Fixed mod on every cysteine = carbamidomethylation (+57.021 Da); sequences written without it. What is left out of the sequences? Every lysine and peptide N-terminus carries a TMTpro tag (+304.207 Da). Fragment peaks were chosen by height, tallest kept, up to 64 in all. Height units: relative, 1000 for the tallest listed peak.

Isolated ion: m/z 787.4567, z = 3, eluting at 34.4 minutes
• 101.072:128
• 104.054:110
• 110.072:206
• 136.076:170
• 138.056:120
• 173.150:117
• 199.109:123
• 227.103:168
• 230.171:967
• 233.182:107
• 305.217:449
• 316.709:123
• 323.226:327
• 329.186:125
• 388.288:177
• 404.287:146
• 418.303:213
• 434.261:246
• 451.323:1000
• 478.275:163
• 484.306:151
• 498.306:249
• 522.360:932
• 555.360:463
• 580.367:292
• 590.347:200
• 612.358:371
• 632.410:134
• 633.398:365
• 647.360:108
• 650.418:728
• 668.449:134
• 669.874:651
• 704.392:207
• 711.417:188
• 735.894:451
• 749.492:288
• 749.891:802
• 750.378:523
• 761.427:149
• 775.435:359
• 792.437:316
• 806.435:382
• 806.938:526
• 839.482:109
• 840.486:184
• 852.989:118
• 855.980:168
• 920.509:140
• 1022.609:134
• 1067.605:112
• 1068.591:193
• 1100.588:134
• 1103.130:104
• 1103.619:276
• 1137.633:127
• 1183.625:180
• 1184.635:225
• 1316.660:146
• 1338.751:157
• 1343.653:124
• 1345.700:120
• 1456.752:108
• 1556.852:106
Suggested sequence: EKEIDDCLVQAK
Estimated probability: 90%
Next best: n/a
Mods: only the fixed ones
Chemical formula: C84[13C]21H177N19[15N]6O32S
Theoretical neutral mass: 2359.3239 Da
Precursor mass error: +10.3 ppm
Matched intensity: 46%
Cleavages seen: 9 of 11
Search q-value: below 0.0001
From protein: Receptor expression-enhancing protein 1 (Reep1, Q8BGH4)
Assigned peaks: 101.07 (immonium Q), 305.22 (cleaved tag), 434.26 (b1), 451.32 (y1), 498.31 (b3^2), 522.36 (y2), 612.36 (b5^2), 632.41 (y3-H2O), 633.40 (y3-NH3), 650.42 (y3), 669.87 (b6^2), 749.49 (y4), 749.89 (b7^2), 806.44 (b8^2), 806.94 (b8^2 M+1), 855.98 (b9^2), 1022.61 (y6), 1137.63 (y7), 1338.75 (b6)

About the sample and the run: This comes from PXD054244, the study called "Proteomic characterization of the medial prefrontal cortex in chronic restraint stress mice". The sample is from Mus musculus. Chronic restraint stress was used to model depression in mice, and proteins of the medial prefrontal cortex were compared between stressed and control mice by TMT-labelled quantitative proteomics. Differential proteins were analysed for functional enrichment, pointing to synaptic function, autophagy and Wnt2b/beta-catenin signalling. Sample details: material: medial prefrontal cortex. Enzyme used for proteolysis: trypsin. Data acquired on Orbitrap Fusion Lumos.